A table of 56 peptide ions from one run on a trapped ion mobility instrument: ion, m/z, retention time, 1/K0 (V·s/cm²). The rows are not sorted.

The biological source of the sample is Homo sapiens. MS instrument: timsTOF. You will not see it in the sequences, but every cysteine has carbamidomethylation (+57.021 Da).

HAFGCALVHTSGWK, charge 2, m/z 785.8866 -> 1/K0 1.090, RT 29.3 min
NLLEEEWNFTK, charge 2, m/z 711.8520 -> 1/K0 0.999, RT 62.5 min
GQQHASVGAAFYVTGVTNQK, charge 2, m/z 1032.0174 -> 1/K0 1.195, RT 37.6 min
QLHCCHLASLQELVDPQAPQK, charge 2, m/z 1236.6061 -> 1/K0 1.284, RT 46.1 min
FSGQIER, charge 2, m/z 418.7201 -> 1/K0 0.776, RT 11.8 min
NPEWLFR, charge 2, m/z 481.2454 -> 1/K0 0.827, RT 51.2 min
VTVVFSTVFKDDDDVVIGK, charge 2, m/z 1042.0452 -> 1/K0 1.278, RT 67.0 min
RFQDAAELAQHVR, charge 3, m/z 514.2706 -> 1/K0 0.835, RT 25.2 min
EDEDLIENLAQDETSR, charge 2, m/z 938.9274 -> 1/K0 1.137, RT 55.4 min
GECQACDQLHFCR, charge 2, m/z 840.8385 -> 1/K0 1.059, RT 22.0 min
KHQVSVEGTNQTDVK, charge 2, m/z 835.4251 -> 1/K0 1.066, RT 7.1 min
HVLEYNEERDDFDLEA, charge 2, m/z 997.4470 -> 1/K0 1.150, RT 44.2 min
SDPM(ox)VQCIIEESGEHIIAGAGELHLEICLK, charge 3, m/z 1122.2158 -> 1/K0 1.313, RT 83.1 min
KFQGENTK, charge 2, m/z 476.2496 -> 1/K0 0.804, RT 4.4 min
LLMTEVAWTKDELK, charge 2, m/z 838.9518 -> 1/K0 1.157, RT 55.3 min
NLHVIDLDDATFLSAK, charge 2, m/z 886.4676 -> 1/K0 1.160, RT 65.1 min
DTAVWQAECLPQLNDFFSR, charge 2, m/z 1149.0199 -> 1/K0 1.279, RT 83.8 min
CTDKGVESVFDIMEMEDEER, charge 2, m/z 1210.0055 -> 1/K0 1.270, RT 70.8 min
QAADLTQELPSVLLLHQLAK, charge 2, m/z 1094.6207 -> 1/K0 1.326, RT 79.8 min
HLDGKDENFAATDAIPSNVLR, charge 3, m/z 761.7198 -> 1/K0 0.928, RT 45.7 min
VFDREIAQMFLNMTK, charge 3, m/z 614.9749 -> 1/K0 0.865, RT 79.5 min
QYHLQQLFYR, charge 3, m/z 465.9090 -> 1/K0 0.805, RT 44.3 min
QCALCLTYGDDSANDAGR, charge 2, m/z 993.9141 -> 1/K0 1.153, RT 37.6 min
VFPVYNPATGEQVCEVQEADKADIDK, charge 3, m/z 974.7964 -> 1/K0 1.106, RT 51.3 min
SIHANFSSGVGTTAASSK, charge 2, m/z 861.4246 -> 1/K0 1.104, RT 20.0 min
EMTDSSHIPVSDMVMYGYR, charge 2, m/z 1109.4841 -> 1/K0 1.219, RT 55.5 min
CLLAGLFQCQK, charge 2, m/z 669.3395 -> 1/K0 0.977, RT 62.9 min
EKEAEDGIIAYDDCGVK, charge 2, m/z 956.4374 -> 1/K0 1.135, RT 30.7 min
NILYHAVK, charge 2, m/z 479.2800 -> 1/K0 0.857, RT 13.8 min
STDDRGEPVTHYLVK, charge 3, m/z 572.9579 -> 1/K0 0.885, RT 24.0 min
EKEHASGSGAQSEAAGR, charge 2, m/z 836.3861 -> 1/K0 1.037, RT 5.6 min
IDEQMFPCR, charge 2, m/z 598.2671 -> 1/K0 0.905, RT 33.6 min
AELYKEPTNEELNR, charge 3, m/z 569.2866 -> 1/K0 0.805, RT 21.0 min
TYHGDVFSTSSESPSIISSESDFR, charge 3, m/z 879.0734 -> 1/K0 0.946, RT 51.3 min
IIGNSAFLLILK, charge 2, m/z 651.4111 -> 1/K0 0.961, RT 81.0 min
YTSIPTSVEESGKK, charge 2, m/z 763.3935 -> 1/K0 1.059, RT 18.7 min
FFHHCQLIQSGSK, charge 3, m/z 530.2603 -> 1/K0 0.813, RT 16.2 min
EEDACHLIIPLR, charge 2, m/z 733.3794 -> 1/K0 1.022, RT 48.9 min
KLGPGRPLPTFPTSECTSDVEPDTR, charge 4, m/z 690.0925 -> 1/K0 0.896, RT 39.4 min
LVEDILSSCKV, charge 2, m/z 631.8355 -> 1/K0 0.935, RT 47.2 min
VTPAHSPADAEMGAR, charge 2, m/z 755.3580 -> 1/K0 1.019, RT 11.8 min
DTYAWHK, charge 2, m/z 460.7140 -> 1/K0 0.801, RT 12.8 min
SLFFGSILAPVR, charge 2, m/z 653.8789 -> 1/K0 0.967, RT 80.5 min
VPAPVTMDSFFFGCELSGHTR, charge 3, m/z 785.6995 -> 1/K0 1.012, RT 76.0 min
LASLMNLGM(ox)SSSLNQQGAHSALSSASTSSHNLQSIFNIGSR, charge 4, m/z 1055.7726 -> 1/K0 1.155, RT 70.8 min
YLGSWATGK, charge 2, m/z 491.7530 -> 1/K0 0.832, RT 30.7 min
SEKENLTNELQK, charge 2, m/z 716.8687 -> 1/K0 1.002, RT 14.9 min
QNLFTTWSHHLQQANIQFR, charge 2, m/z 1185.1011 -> 1/K0 1.287, RT 61.6 min
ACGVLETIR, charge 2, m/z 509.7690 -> 1/K0 0.861, RT 31.3 min
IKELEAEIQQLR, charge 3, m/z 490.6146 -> 1/K0 0.827, RT 41.5 min
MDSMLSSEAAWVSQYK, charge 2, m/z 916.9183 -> 1/K0 1.139, RT 64.5 min
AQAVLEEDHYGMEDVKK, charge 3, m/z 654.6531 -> 1/K0 0.880, RT 24.3 min
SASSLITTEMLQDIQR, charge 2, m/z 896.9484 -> 1/K0 1.119, RT 68.4 min
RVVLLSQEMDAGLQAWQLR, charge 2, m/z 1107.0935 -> 1/K0 1.272, RT 71.8 min
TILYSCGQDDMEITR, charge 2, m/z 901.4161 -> 1/K0 1.109, RT 43.1 min
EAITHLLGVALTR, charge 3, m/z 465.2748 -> 1/K0 0.781, RT 60.2 min